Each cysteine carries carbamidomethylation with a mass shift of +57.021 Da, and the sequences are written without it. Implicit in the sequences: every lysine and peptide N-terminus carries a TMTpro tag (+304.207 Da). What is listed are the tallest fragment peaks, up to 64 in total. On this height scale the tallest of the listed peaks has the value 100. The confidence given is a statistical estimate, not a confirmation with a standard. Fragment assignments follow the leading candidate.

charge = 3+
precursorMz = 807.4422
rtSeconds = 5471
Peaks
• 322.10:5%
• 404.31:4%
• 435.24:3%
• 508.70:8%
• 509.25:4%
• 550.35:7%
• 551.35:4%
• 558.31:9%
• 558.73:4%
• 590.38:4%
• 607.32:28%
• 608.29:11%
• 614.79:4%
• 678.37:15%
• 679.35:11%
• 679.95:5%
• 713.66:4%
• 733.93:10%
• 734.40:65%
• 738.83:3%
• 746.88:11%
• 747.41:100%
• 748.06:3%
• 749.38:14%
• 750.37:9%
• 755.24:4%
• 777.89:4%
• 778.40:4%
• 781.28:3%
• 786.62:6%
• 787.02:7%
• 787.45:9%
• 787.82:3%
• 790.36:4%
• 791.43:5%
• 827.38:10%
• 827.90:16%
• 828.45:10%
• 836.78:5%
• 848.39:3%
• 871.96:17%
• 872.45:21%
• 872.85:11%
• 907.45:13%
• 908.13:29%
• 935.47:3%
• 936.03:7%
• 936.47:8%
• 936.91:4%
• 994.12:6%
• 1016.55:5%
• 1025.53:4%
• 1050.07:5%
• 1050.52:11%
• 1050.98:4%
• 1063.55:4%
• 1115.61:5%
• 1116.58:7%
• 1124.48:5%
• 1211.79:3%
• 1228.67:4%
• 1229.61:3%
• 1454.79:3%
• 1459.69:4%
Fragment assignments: 322.10 is y2, 435.24 is y3, 550.35 is y4, 607.32 is y5, 678.37 is y6, 749.38 is y7, 848.39 is y8, 935.47 is y9, 1063.55 is y10, 404.31 is b1, 1016.55 is b8, 1115.61 is b9, 1228.67 is b10, 787.02 is b13^2, 872.45 is b15^2, 907.45 is b16^2, 936.47 is b17^2, 1050.52 is b19^2, 734.40 is b12-H2O^2, 827.38 is b14-H2O^2, 608.29 is y5 iso1, 1229.61 is b10 iso1
Sequence: VVDGAGNVVLEQSVAAGDIFR (99%)
Calculated monoisotopic mass: 2419.3032 Da | Precursor error: +0.7 ppm | Matched intensity: 40% | Cleavages seen: 13 of 20 | Organism: Streptomyces formicae

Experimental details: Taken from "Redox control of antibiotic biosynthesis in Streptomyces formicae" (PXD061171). This sample is of Streptomyces formicae origin. For digestion, trypsin was used. How were the spectra acquired? On Orbitrap Eclipse, using CID. Fragment m/z values are accurate only to about 0.5.